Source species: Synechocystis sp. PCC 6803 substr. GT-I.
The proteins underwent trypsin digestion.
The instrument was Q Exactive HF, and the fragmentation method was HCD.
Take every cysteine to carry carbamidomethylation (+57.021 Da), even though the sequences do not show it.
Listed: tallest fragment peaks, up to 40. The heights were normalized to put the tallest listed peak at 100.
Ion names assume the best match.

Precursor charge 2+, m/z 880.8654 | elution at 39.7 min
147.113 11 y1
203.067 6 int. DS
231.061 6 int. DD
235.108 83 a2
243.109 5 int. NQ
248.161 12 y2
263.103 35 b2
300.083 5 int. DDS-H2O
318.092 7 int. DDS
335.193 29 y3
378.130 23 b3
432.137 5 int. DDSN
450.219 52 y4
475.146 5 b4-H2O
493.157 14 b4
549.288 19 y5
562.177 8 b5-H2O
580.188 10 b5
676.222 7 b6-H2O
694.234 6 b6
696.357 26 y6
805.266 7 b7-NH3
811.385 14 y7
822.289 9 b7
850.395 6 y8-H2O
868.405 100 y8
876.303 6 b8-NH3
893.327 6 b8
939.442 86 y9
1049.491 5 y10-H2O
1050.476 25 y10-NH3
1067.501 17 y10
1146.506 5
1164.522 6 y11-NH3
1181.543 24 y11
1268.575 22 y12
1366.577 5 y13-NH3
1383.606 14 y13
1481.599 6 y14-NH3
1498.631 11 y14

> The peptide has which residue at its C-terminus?
Lysine, K.

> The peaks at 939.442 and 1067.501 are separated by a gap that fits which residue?
Observed 128.059, residue mass 128.059, matched to glutamine (Q).

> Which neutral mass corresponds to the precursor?
(m/z − 1.00728) × 2 = 1759.716 Da.

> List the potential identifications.
DFDDSNQAGDFVDSTK
Assignment confidence: 0.99

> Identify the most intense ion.
The ion observed at m/z 868.405 is y8. It represents the last 8 residues (GDFVDSTK), charge 1+.